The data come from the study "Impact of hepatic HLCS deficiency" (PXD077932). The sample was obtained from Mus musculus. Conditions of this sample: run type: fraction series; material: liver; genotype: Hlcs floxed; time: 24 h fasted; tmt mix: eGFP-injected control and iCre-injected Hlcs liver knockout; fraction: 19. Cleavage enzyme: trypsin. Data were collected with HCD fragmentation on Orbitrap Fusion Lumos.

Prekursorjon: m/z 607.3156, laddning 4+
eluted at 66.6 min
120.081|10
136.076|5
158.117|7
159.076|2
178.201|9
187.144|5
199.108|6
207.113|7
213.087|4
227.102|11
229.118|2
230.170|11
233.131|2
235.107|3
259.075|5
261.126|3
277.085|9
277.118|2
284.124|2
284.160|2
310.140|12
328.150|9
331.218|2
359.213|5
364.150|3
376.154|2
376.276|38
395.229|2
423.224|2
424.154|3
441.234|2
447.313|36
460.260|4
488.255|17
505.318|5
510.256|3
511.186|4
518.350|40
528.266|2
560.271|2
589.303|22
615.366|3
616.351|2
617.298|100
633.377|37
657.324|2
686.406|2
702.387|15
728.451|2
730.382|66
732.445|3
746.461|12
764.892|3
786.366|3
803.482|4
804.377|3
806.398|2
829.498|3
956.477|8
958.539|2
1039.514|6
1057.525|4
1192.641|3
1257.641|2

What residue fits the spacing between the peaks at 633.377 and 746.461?
Peak-to-peak difference 113.084; matches leucine or isoleucine (L/I), residue mass 113.084.

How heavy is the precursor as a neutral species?
Mass (neutral) 2425.233 Da, computed as (m/z − 1.00728) × 4.

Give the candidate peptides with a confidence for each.
(+229.16)-EEEIPETISFEM(+15.99)LDAAK(+229.16) (0.99)

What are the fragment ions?
y1+ (376.276), y2+ (447.313), y3+ (518.350), y4+ (633.377), y5+ (746.461), b1+ (359.213), b2+ (488.255), b3+ (617.298), b4+ (730.382), b6+ (956.477), b7+ (1057.525), b9+ (1257.641), y4-H2O+ (615.366), y4-NH3+ (616.351), y5-H2O+ (728.451), y6-CH4SO+ (829.498), y7-CH4SO+ (958.539), y9-CH4SO+ (1192.641), b7-H2O+ (1039.514), a1+ (331.218), a2+ (460.260), a3+ (589.303), a4+ (702.387), int. PE-CO (199.108), int. SF-CO (207.113), int. PE (227.102), int. LD (229.118), int. M(+15.99)L-CO (233.131), int. SF (235.107), int. EM(+15.99)-H2O (259.075), int. M(+15.99)L (261.126), int. EM(+15.99) (277.085), int. FE (277.118), int. PET-H2O (310.140), int. PET (328.150), int. SFE (364.150), int. M(+15.99)LD (376.154), int. FEM(+15.99) (424.154), int. IPET (441.234), int. SFEM(+15.99) (511.186), int. PETIS (528.266), F immonium (120.081), intact tag (230.170)